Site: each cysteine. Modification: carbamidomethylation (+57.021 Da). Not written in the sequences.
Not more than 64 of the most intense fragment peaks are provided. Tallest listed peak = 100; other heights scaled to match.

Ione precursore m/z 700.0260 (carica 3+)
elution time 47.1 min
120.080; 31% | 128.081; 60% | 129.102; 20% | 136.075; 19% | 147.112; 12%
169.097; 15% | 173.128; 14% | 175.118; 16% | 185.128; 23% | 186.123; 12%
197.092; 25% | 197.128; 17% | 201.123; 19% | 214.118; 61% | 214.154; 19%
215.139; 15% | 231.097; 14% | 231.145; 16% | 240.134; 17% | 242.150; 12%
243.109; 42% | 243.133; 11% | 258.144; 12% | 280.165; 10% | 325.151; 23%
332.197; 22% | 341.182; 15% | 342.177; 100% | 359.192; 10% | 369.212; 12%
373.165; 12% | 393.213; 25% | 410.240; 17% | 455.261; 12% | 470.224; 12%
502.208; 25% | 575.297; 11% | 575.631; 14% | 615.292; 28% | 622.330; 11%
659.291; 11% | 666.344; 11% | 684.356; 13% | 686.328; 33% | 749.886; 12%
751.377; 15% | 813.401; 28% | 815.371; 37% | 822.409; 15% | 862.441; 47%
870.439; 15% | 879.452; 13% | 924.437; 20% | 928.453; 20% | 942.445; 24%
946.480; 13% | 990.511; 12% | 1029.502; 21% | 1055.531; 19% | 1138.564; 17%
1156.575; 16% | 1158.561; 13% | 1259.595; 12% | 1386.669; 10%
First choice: VNQIGSLTETLEAIDMAHR - 99%
Formula: C88H148N26O31S
Calculated mass: 2097.0525 Da
Share of listed intensity explained: 35%
Bond coverage: 9 of 18
Protein: Enolase (eno, A0A2G8IC41)
Species: Prevotella intermedia
Peak identities: 342.177 b3; 214.118 b2; 813.401 y7; 197.092 b2-17; 942.445 y8; 325.151 b3-17; 924.437 y8-18; 1055.531 y9; 1138.564 y10-18; 240.134 int IGS-18; 175.118 y1; 1156.575 y10; 822.409 y15^2+; 870.439 y16-17^2+; 186.123 a2; 455.261 b4; 258.144 int IGS; 1386.669 y12; 359.192 int GSLT

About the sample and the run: Sample: Prevotella intermedia ATCC 25611 = DSM 20706. The study characterises C-terminal glycosylation and signal cleavage of type IX secretion system cargo proteins in Prevotella intermedia, which carry short or long C-terminal signal domains. Membrane and outer membrane vesicle fractions were partially deglycosylated, separated by SDS-PAGE into gel segments and analysed by LC-MS/MS; culture fluid proteins below 10 kDa were analysed to locate cleavage sites. Conditions of this sample: strain: ATCC 25611; medium: brain-heart infusion and tryptic soy broth with hemin, vitamin K and cysteine; time: 24 h growth. The protease here was trypsin. Instrument: Orbitrap Fusion Lumos.